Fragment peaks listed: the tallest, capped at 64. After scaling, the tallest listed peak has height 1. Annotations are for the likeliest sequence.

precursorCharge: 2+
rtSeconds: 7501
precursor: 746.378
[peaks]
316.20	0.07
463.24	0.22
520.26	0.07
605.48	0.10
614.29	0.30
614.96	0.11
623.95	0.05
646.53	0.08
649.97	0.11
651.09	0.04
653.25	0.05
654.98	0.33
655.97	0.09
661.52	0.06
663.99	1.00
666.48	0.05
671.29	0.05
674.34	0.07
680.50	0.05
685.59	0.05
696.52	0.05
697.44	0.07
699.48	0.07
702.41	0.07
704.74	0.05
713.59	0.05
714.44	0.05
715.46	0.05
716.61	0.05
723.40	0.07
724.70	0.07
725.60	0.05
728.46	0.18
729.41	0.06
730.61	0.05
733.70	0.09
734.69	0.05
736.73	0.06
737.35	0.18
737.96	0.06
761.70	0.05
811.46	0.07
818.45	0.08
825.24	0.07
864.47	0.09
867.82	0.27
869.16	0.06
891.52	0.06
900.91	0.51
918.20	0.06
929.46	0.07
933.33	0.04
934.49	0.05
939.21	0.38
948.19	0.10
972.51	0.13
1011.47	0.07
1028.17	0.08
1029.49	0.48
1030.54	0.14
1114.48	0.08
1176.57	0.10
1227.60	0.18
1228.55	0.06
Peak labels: 818.45 [y8], 972.51 [y10], 1029.49 [y11], 1176.57 [y12], 316.20 [b3], 463.24 [b4], 520.26 [b5], 674.34 [b7], 929.46 [b10], 1114.48 [b12], 1227.60 [b13], 1011.47 [y11-H2O], 737.35 [precursor-H2O^2], 1030.54 [y11 iso1], 1228.55 [b13 iso1]
Suggested sequence: SVEFGPGPGTGQLVF, almost certain
Mods: none
Chemical formula: C69H102N16O21
Theoretical neutral mass: 1490.7405 Da
Explained intensity: 26%
Cleavages seen: 7 of 14
Protein: Multimerin-2 (MMRN2, Q9H8L6)
Taxon: Homo sapiens
Observed mass: 1490.741 Da
Peptide ends: one end was not made by the enzyme
Order not shown by the fragments: S1-E3, P6-G7, P8-T10, G11-Q12, V14-F15

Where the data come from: Derived from Homo sapiens. Experimental condition: method: Orbitrap Fusion Lumos, chymotrypsin digest, CID. Protease used: chymotrypsin. Fragmented by CID. Fragment tolerance: 0.5 m/z.